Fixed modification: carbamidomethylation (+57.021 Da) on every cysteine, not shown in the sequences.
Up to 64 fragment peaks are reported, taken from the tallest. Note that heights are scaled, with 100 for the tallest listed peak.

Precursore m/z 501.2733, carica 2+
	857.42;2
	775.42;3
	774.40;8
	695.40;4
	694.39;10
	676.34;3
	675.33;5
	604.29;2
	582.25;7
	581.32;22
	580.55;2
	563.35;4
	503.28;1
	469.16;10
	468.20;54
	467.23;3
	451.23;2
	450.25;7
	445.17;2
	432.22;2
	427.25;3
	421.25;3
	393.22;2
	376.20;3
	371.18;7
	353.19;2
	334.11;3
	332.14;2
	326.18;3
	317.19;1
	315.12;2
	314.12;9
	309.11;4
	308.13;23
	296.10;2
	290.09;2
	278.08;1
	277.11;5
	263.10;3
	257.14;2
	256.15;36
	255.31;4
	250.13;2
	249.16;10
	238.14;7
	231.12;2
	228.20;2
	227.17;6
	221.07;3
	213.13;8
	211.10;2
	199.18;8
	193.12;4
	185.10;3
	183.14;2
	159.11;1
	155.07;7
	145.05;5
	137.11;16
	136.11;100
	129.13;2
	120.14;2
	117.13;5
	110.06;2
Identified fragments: y1 = 155.07 | y2 = 256.15 | y3 = 371.18 | y4 = 468.20 | y5 = 581.32 | y6 = 694.39 | b2 = 145.05 | b3 = 308.13 | b4 = 421.25 | y2-H2O = 238.14 | y4-H2O = 450.25 | y5-H2O = 563.35 | a2 = 117.13 | a4 = 393.22 | Y immonium = 136.11 | y4+i = 469.16 | y5+i = 582.25 | y6+i = 695.40
Shortlist:
#1 SGYLLPDTK[Label:13C(6)15N(2)]	high, 99%
PTMs: a heavy SILAC label on K9; Chemical formula: C39[13C]6H72N8[15N]2O15; Theoretical neutral mass: 1000.5321 Da; Mass error: -0.0 ppm; Explained intensity: 67%; Backbone bonds with an ion: 7 of 8; Taxon: Homo sapiens; Measured neutral mass: 1000.532 Da; Order taken from the database: S1-G2

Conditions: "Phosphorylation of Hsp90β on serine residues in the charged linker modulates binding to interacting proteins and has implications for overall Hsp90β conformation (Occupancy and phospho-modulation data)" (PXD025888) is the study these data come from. The sample was sourced from Homo sapiens. The instrument used was Orbitrap Fusion. The fragment scans are low resolution (about ±0.5 m/z).